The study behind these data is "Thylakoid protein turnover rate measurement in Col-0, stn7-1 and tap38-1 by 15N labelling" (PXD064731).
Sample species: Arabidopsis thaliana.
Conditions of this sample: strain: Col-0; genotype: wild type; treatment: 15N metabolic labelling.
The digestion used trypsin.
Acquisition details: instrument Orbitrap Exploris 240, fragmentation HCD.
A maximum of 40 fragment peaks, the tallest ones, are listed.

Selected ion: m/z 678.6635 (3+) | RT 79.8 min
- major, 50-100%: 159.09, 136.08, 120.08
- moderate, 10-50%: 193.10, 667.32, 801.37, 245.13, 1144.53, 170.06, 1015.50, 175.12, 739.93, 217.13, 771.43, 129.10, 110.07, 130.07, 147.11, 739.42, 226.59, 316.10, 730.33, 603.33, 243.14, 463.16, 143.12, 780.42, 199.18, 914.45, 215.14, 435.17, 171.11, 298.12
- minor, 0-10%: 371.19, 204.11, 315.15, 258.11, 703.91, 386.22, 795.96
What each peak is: imm. W at 159.09, imm. Y at 136.08, a2 at 193.10, y6 at 801.37, y9 at 1144.53, y8 at 1015.50, y1 at 175.12, imm. H at 110.07, y5 at 730.33, int EL at 243.14, y7 at 914.45, int TL at 215.14, int QEL at 371.19, int WQ at 315.15, int QE at 258.11
Possible peptides:
1) GYWQELIETLAW[+31.9898]AHER: doubtful